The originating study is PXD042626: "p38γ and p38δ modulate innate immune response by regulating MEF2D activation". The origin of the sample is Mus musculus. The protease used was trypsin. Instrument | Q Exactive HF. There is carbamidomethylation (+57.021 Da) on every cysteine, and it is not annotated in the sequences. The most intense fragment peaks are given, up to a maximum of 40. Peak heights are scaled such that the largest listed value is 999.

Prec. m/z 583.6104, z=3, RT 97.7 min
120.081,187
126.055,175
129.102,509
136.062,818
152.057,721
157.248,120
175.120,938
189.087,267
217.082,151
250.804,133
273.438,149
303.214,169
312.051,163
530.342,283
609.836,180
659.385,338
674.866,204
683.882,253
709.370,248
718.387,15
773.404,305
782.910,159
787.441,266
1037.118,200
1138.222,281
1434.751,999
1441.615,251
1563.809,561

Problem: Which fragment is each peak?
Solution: Imm-F 120.081, y1 175.120, a2 189.087, b2 217.082, y2 303.214, y4 530.342, y9++ 609.836, y5 659.385, y10-NH3++ 674.866, y6 787.441, y11-H3PO4 1434.751, y12-H3PO4 1563.809

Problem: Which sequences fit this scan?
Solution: SES[Phospho]FRFQQENLKR
ID confidence: fairly high, 90%
Alternatives: S[Phospho]ESFRFQQENLKR - very low, 5%
The fragments leave the site open.

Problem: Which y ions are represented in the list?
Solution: y1, y2, y4, y5, y6 and y9.

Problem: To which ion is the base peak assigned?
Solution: m/z: 1434.751 | Ion: y11-H3PO4 | Description: the last 11 residues (SFRFQQENLKR), charge 1+ after loss of phosphoric acid

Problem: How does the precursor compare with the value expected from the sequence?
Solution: The calculated m/z comes out at 583.6087, for an error of +2.9 ppm.